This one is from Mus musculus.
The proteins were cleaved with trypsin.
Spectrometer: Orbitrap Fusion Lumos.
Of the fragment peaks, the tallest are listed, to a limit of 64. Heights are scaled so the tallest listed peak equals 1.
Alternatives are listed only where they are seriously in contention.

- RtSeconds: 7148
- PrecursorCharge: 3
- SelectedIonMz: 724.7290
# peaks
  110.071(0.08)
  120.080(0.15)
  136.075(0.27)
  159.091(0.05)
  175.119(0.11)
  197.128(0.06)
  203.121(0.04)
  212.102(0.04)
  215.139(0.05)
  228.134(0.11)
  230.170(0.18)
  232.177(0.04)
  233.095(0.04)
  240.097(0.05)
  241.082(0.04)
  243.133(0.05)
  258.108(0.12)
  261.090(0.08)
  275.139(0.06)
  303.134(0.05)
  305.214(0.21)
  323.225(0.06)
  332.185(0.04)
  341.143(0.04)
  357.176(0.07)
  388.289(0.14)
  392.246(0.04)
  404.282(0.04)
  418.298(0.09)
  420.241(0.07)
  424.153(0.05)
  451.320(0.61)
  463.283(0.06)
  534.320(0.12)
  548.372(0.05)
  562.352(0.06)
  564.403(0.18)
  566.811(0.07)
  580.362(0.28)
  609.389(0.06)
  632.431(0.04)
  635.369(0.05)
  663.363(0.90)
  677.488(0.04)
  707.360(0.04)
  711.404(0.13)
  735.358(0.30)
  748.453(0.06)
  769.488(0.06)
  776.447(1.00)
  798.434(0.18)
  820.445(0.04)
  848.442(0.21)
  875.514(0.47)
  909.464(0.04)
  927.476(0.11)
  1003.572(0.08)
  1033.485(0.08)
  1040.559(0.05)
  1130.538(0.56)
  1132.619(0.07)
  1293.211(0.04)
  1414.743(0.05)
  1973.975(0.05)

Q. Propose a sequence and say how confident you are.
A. (tmtpro)-SAAEIVQEIESMEK(tmtpro)
Assignment confidence: 99%

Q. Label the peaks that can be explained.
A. 215.139 (int EI-CO) | 228.134 (int VQ) | 233.095 (int ME-CO) | 240.097 (int QE-H2O) | 243.133 (int EI) | 258.108 (int QE) | 261.090 (int ME) | 305.214 (whole tag) | 357.176 (int VQE) | 392.246 (b1+) | 451.320 (y1+) | 463.283 (b2+) | 534.320 (b3+) | 562.352 (y2-H2O+) | 580.362 (y2+) | 635.369 (a4+) | 663.363 (b4+) | 711.404 (y3+) | 748.453 (a5+) | 776.447 (b5+) | 798.434 (y4+) | 875.514 (b6+) | 909.464 (y5-H2O+) | 927.476 (y5+) | 1003.572 (b7+) | 1040.559 (y6+) | 1132.619 (b8+)

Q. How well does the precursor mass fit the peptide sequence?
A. The theoretical m/z is 724.7286, which gives an error of +0.5 ppm.